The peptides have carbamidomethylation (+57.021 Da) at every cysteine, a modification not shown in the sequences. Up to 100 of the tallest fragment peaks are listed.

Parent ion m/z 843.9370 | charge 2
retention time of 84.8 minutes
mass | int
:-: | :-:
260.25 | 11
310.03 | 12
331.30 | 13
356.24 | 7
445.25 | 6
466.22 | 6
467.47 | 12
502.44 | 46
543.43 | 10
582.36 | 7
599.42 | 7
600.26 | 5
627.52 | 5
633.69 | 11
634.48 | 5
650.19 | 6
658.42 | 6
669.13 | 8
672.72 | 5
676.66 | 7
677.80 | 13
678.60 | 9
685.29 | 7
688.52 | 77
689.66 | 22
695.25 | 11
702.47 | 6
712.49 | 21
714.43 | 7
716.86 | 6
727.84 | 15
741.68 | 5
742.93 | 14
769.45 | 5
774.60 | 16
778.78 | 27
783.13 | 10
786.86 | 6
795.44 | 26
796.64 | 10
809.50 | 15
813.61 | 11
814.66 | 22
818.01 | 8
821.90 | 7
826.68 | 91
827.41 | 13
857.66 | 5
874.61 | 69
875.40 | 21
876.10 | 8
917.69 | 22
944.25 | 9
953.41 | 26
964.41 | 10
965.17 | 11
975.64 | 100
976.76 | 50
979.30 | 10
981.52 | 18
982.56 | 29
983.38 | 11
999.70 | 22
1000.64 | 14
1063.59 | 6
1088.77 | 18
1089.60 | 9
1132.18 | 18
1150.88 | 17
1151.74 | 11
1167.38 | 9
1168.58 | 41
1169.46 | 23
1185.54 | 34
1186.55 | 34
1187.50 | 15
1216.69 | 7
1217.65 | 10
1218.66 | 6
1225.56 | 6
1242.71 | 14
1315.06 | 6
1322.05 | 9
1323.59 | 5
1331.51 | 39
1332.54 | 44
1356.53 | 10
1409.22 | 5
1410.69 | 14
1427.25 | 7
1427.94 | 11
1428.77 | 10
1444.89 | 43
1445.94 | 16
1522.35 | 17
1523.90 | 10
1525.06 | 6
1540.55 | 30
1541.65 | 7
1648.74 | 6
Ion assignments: 260.25 = y2+, 331.30 = y3+, 356.24 = b3+, 445.25 = y4+, 502.44 = y5+, 582.36 = b5-NH3+, 599.42 = b5+, 688.52 = y6+, 689.66 = y6+ M+1, 712.49 = b6+, 795.44 = b7-H2O+, 813.61 = b7+, 857.66 = y7-NH3+, 874.61 = y7+, 975.64 = y8+, 976.76 = y8+ M+1, 981.52 = b8-H2O+, 982.56 = b8-NH3+, 983.38 = b8-NH3+ M+1, 999.70 = b8+, 1000.64 = b8+ M+1, 1088.77 = y9+, 1089.60 = y9+ M+1, 1185.54 = b9+, 1216.69 = y10+, 1225.56 = b10-NH3+, 1242.71 = b10+, 1410.69 = b12-NH3+, 1444.89 = y12+, 1445.94 = y12+ M+1, 1523.90 = b13-NH3+, 1525.06 = b13-NH3+ M+1
Top hit: NQLDQLTWWGNALK
Estimated confidence: firm, 99%
Theoretical neutral mass: 1685.8526 Da
Matched intensity: 44%
Cleavages seen: 11 of 13
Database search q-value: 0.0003
Residues whose order the peaks leave open: N1-Q2, L13-K14

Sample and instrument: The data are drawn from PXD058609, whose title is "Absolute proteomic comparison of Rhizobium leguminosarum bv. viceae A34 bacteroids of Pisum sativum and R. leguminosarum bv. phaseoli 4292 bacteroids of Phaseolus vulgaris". Sample conditions: material: root nodule bacteroids. Proteolytic enzyme: trypsin. Fragmentation was carried out by CID, with LTQ Orbitrap as the instrument. Low-resolution MS/MS; allow 0.5 m/z on fragment masses.